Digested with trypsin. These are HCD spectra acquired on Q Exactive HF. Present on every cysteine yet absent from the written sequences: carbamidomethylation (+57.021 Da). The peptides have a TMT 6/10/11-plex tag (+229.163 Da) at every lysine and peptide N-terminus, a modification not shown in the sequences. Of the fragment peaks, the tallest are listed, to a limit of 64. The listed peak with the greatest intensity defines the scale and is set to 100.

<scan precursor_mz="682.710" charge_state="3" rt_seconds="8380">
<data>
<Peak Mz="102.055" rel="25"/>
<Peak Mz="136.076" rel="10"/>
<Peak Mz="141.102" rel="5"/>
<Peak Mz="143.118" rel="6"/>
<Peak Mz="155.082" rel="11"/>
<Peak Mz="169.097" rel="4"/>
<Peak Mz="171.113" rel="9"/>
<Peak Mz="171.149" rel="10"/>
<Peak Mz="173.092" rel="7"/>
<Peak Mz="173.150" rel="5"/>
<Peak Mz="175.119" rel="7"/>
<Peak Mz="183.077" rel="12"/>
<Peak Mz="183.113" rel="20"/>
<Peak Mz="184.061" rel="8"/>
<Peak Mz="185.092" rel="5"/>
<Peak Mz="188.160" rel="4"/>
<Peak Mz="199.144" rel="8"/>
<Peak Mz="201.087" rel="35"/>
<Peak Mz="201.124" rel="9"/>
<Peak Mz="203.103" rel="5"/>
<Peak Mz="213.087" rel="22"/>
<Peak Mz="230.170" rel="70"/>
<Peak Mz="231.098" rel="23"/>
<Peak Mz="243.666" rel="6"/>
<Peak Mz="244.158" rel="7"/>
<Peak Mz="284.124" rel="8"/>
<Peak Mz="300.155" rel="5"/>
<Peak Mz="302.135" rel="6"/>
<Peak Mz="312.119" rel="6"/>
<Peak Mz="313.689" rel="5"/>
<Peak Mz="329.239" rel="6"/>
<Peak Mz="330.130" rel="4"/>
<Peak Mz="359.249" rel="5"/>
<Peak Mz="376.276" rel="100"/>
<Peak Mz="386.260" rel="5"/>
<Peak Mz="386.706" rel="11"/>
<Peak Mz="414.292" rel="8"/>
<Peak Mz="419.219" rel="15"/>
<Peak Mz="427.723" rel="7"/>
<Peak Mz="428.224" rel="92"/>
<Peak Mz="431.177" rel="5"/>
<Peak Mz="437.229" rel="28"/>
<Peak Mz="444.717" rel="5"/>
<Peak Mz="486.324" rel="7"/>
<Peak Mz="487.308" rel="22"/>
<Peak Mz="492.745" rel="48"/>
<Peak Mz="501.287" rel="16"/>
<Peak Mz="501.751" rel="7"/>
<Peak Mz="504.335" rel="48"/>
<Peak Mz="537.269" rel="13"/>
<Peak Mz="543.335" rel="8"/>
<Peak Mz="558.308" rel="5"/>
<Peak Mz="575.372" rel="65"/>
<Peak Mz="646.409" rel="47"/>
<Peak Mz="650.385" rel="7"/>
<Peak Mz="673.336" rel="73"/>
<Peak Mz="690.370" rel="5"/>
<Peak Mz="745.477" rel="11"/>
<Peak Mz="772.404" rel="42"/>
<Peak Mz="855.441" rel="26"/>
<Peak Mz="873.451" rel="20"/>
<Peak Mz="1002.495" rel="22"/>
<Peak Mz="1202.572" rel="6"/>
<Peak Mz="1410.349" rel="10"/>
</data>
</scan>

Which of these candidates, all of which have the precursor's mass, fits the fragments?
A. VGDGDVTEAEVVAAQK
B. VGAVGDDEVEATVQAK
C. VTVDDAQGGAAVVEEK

VGDGDVTEAEVVAAQK, candidate A. For the b and y ions, the match counts are 14 for A, 4 for B and 2 for C.

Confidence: confident, 99%
Marked peaks: 102.055 = immonium E, 143.118 = int VA-CO, 171.113 = int VA, 171.149 = int VV-CO, 173.092 = int EA-CO, 183.077 = int EA-H2O, 183.113 = int VT-H2O, 199.144 = int VV, 201.087 = int EA, 201.124 = int VT, 203.103 = int TE-CO, 213.087 = int TE-H2O, 230.170 = intact tag, 231.098 = int TE, 244.158 = y(2)-NH3²⁺, 284.124 = int TEA-H2O, 300.155 = int AEV, 302.135 = int TEA, 312.119 = int EAE-H2O, 329.239 = b(1), 330.130 = int EAE, 359.249 = y(1)-NH3, 376.276 = y(1), 386.260 = b(2), 431.177 = int TEAE, 486.324 = y(2)-H2O, 487.308 = y(2)-NH3, 501.287 = b(3), 504.335 = y(2), 558.308 = b(4), 575.372 = y(3), 646.409 = y(4), 673.336 = b(5), 745.477 = y(5), 772.404 = b(6), 855.441 = b(7)-H2O, 873.451 = b(7), 1002.495 = b(8), 1202.572 = b(10)